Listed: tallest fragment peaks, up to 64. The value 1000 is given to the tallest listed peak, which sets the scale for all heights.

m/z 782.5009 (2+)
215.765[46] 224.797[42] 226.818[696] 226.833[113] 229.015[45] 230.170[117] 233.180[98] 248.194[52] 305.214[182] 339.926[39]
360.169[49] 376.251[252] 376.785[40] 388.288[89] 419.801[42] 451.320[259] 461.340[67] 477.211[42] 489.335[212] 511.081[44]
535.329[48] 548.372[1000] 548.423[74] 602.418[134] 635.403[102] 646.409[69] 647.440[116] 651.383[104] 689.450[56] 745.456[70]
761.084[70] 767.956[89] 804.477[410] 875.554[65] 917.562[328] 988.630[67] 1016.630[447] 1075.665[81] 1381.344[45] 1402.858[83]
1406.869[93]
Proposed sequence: [TMTpro]-AILSDIVPK[TMTpro] [99%]
Elemental formula: C60[13C]14H128N12[15N]4O19
Mass error: -1.3 ppm
Matched intensity: 60%
Cleavages seen: 8 of 8
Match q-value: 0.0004
Protein's organism: Bdellovibrio bacteriovorus
Residues whose order the peaks leave open: none
Annotated peaks:
305.214 intact tag
376.251 b1
451.320 y1
461.340 a2
489.335 b2
548.372 y2
602.418 b3
647.440 y3
689.450 b4
804.477 b5
875.554 y5
917.562 b6
988.630 a7
1016.630 b7
1075.665 y7

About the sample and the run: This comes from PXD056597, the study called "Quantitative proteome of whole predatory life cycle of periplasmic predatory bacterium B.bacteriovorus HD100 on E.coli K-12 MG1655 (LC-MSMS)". The analysed material came from Bdellovibrio bacteriovorus HD100. Conditions of this sample: strain: HD100 and K-12 MG1655; material: cell pellet; genotype: wild type; medium: Ca/HEPES buffer. The sample was digested using trypsin. Measurements were performed with Orbitrap Fusion Lumos as the instrument.